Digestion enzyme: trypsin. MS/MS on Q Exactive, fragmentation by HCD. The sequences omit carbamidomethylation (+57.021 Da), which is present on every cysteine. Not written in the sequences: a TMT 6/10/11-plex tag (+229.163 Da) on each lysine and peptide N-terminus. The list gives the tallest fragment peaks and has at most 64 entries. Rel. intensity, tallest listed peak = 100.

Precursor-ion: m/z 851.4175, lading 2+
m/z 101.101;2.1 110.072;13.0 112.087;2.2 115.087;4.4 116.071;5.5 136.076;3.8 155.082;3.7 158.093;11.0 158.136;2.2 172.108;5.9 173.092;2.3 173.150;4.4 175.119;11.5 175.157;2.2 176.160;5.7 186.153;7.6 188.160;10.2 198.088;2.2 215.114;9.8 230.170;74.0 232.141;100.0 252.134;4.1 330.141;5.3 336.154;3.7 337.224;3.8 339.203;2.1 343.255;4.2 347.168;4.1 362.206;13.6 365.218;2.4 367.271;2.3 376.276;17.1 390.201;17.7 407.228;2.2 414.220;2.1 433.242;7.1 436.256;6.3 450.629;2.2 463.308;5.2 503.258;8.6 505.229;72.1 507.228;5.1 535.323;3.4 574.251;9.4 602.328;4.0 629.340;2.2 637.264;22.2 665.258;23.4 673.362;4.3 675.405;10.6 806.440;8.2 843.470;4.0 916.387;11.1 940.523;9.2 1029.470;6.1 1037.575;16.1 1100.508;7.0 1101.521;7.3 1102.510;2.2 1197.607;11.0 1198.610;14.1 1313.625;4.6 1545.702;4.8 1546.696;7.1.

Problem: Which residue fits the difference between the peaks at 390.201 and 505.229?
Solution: A residue mass of 115.027, that of aspartate (D), matches the observed gap of 115.028.

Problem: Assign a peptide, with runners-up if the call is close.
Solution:
#1 CDCPPGLAVGVDGR: very high, 99%

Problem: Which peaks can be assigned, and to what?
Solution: 232.141 y2; 230.170 cleaved tag; 505.229 b2; 665.258 b3; 637.264 a3; 390.201 b1; 1037.575 y11; 1198.610 y12 isotope; 362.206 a1; 175.119 y1; 916.387 b6; 1197.607 y12; 158.093 y1-NH3; 215.114 y2-NH3; 940.523 y10; 503.258 y5; 1101.521 b8 isotope; 1100.508 b8; 436.256 internal PPGLA; 1029.470 b7; 330.141 y3-NH3; 673.362 y7; 252.134 internal PPG; 347.168 y3; 602.328 y6; 843.470 y9; 155.082 internal PG; 535.323 internal PPGLAV; 365.218 internal PPGL; 112.087 R-NH3 immonium; 339.203 internal PGLA

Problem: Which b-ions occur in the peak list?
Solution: b1, b2, b3, b6, b7 and b8.